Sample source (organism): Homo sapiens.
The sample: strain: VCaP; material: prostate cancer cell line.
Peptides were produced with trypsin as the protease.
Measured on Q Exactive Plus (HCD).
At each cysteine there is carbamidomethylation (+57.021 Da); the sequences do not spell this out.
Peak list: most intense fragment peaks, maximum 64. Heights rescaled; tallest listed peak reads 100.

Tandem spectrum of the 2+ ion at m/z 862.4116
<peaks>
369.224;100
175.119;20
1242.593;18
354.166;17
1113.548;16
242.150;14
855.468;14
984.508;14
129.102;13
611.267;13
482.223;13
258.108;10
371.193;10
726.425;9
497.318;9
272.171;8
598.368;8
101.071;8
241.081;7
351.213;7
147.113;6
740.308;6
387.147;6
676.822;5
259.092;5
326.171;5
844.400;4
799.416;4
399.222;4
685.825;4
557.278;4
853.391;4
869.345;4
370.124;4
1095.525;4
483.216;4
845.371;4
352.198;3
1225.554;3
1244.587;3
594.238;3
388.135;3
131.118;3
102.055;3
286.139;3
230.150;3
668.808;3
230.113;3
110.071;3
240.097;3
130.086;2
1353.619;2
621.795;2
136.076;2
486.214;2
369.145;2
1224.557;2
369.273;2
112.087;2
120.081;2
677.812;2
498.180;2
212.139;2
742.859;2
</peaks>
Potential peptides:
1) [Gln->pyro-Glu]-QELQEEEEQTKPPR - 0.99
Modified residues: cyclisation to pyroglutamate on the N-terminus
Calculated mass: 1722.8061 Da
Mass error: +1.5 ppm
From protein: DNA ligase 1 (LIG1, P18858)
Measured neutral mass: 1722.809 Da
Order not fixed by the main ion series: Q1-E2
Identified fragments:
101.071	Imm-Q
102.055	Imm-E
112.087	Imm-R-NH3
175.119	y(1)
212.139	internal-TK-H2O
230.113	internal-QT
230.150	internal-TK
240.097	internal-QE-H2O
241.081	b(2)
242.150	internal-LQ
258.108	internal-QE
259.092	internal-EE
272.171	y(2)
326.171	a(3)
351.213	y(3)-H2O
352.198	y(3)-NH3
354.166	b(3)
369.224	y(3)
370.124	internal-EEE-H2O
371.193	internal-ELQ
387.147	internal-QEE
388.135	internal-EEE
482.223	b(4)
497.318	y(4)
557.278	y(9)^2+
594.238	b(5)-NH3
598.368	y(5)
611.267	b(5)
621.795	y(10)^2+
676.822	y(11)-H2O^2+
685.825	y(11)^2+
726.425	y(6)
740.308	b(6)
855.468	y(7)
869.345	b(7)
984.508	y(8)
1113.548	y(9)
1225.554	y(10)-NH3
1242.593	y(10)
1353.619	y(11)-NH3